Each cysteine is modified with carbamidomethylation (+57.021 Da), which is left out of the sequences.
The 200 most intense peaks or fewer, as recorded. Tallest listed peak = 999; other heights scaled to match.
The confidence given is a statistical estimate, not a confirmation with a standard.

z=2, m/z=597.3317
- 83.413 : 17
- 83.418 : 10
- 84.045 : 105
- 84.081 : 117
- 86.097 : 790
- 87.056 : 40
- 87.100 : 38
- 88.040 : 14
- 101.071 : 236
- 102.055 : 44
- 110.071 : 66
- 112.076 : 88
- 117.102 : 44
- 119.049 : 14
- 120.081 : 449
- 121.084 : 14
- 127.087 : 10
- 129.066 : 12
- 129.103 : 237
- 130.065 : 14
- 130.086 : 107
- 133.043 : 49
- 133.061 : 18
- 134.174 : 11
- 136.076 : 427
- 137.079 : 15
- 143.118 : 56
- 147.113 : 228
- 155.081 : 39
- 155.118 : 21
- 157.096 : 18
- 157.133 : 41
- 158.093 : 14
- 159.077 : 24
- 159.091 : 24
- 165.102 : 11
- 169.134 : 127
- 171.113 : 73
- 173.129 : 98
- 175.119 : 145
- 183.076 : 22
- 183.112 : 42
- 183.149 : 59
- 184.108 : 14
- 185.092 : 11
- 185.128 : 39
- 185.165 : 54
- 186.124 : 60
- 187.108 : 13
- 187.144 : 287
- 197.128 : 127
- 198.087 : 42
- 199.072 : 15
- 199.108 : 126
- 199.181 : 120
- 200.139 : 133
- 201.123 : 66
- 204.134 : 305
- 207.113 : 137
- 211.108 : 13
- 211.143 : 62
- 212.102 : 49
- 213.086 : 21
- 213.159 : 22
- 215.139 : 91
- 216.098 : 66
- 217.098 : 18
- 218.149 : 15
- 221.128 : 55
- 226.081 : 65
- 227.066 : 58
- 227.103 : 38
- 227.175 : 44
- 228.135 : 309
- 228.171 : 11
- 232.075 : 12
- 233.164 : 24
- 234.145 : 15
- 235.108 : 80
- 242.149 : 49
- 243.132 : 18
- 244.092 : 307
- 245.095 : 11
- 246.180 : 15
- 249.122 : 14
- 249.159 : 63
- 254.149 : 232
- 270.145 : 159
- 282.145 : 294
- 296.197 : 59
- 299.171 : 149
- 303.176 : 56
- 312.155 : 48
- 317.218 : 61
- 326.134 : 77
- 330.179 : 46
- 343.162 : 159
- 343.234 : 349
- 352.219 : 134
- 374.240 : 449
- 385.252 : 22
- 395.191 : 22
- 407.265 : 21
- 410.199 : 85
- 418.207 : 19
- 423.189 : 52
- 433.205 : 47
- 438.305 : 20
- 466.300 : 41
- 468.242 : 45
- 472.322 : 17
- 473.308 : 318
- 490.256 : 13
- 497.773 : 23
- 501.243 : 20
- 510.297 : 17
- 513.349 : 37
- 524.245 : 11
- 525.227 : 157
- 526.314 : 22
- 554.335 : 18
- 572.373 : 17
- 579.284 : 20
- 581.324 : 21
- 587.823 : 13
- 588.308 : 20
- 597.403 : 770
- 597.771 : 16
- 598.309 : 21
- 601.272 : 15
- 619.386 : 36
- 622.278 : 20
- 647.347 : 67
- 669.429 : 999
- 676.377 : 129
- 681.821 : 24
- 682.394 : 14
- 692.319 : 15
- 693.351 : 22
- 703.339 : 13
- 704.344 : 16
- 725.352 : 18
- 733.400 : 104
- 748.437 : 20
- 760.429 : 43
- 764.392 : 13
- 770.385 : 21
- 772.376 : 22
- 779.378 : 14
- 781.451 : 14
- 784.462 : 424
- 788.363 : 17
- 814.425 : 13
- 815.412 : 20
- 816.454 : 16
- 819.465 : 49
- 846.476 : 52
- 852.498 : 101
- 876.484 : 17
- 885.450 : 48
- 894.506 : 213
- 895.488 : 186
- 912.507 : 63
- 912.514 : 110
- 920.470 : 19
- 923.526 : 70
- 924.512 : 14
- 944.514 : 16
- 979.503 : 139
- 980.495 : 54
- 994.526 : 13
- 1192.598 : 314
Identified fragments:
* 147.113 = y1
* 204.134 = y2
* 317.218 = y3
* 374.240 = y4
* 473.308 = y5
* 572.373 = y6
* 669.429 = y7
* 784.462 = y8
* 912.514 = y9
* 183.076 = b2
* 282.145 = b3
* 525.227 = b5
* 622.278 = b6
* 129.103 = y1-H2O
* 130.086 = y1-NH3
* 186.124 = y2-H2O
* 187.108 = y2-NH3
* 894.506 = y9-H2O
* 895.488 = y9-NH3
* 703.339 = b7-H2O
* 84.045 = a1
* 155.081 = a2
* 254.149 = a3
* 228.135 = GLG internal
* 296.197 = PVV internal
* 299.171 = AVQ internal
* 312.155 = DPV internal
* 343.162 = VQD internal
* 466.300 = PVVGL internal
* 84.081 = Imm-K-NH3
* 86.097 = Imm-L/I
* 88.040 = Imm-D
* 101.071 = Imm-Q
* 87.100 = Imm-L/I 13C
Peptide call: (pyro)-QAVQDPVVGLGK (high)
Modified residues: cyclisation to pyroglutamate on the N-terminus
Molecular formula: C53H88N14O17
Share of listed intensity explained: 44%
Observed mass: 1192.649 Da

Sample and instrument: Origin (species): Arabidopsis thaliana. Sample conditions: strain: Col-0; material: root; treatment: biotin 150 µM, 1 h; extract: streptavidin pull-down of biotinylated proteins. Proteins were proteolysed with trypsin. Instrument of acquisition: Q Exactive HF. Fragments with a clear isotope pattern were recalculated as singly charged ions.